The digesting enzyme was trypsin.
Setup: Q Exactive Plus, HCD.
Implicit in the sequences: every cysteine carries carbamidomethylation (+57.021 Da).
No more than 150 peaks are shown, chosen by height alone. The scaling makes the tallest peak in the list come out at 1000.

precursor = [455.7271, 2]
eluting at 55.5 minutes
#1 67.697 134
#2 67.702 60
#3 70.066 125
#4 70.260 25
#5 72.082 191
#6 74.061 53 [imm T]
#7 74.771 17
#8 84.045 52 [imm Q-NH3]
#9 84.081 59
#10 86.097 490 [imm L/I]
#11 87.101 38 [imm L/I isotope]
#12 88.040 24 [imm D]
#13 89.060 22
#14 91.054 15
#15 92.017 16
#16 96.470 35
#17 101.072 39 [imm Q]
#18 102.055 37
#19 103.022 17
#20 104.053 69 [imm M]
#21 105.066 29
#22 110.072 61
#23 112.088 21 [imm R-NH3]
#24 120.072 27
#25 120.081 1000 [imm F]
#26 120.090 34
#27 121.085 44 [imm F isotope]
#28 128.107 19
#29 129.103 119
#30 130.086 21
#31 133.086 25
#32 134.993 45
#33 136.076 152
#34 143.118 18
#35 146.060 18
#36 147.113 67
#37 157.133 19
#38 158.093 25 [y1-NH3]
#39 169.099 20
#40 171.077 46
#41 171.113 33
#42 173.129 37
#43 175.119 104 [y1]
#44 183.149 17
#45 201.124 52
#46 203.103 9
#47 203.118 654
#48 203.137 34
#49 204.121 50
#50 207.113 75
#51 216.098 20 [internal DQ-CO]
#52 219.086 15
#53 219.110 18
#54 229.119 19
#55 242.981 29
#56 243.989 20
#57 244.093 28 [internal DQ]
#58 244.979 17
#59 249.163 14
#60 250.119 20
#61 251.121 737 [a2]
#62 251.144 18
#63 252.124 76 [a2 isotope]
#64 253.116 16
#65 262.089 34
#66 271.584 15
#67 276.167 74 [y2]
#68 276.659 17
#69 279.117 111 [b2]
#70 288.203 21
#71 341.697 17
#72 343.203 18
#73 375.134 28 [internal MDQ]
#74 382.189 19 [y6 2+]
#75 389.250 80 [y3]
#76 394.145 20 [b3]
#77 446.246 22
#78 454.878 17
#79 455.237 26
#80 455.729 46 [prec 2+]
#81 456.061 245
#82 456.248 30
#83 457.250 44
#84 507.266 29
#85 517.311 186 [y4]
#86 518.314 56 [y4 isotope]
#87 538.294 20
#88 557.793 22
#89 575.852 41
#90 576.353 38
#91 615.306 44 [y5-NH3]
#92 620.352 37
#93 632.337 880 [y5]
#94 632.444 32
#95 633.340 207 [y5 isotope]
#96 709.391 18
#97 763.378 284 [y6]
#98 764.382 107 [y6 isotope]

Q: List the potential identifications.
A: FMDQLTR
Assignment confidence: 0.99
Lower-ranked matches: none found

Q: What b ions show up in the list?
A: b2 and b3.

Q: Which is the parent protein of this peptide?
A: Prx-14 (WBGene00281276, A0A2A6BH55, Pristionchus pacificus), residues 143 to 149.